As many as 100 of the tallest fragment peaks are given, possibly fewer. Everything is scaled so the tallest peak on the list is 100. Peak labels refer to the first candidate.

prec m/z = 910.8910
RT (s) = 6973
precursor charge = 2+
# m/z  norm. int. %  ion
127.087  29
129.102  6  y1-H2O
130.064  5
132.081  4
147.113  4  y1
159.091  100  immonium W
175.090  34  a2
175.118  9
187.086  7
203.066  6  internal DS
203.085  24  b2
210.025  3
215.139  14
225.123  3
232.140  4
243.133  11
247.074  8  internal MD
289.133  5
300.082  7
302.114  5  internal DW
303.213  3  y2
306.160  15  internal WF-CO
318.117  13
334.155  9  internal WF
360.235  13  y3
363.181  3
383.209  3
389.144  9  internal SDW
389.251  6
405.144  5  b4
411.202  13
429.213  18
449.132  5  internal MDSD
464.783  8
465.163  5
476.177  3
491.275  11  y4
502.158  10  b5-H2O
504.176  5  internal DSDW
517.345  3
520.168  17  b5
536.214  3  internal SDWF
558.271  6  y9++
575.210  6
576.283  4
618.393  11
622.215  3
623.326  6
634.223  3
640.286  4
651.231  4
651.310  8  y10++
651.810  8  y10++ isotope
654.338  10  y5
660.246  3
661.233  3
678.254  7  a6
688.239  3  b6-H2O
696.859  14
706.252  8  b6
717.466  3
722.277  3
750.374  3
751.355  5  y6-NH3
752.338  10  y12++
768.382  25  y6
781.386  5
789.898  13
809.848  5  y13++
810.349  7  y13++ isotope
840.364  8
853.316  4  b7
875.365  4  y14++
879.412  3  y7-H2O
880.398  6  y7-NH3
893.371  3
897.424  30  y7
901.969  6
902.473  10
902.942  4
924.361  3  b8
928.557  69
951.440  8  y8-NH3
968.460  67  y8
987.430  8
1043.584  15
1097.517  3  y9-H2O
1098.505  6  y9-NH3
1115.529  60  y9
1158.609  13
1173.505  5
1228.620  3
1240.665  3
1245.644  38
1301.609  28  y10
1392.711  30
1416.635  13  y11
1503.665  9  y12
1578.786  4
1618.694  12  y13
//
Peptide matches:
* AMDSDWFAENYMGRK 99%
Monoisotopic mass: 1819.7658 Da | Precursor mass error: +0.9 ppm | Explained intensity: 57% | Bond coverage: 14 of 14 | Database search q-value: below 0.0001 | Species: Homo sapiens | Measured neutral mass: 1819.767 Da | Residues whose order the peaks leave open: none
Likely co-fragmented peptide: ELWFSDDPNVTKTLR (2+), giving y1 (175.118) | b2 (243.133) | y3 (389.251) | b3 (429.213) | y4 (517.345) | b4 (576.283) | y5 (618.393) | y6 (717.466) | b7 (893.371) | y8 (928.557) | y9 (1043.584) | y10 (1158.609) | y11 (1245.644) | y12 (1392.711) | y13 (1578.786)

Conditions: The study covers Homo sapiens and Mus musculus. Digestion: trypsin. Acquisition was done on Q Exactive.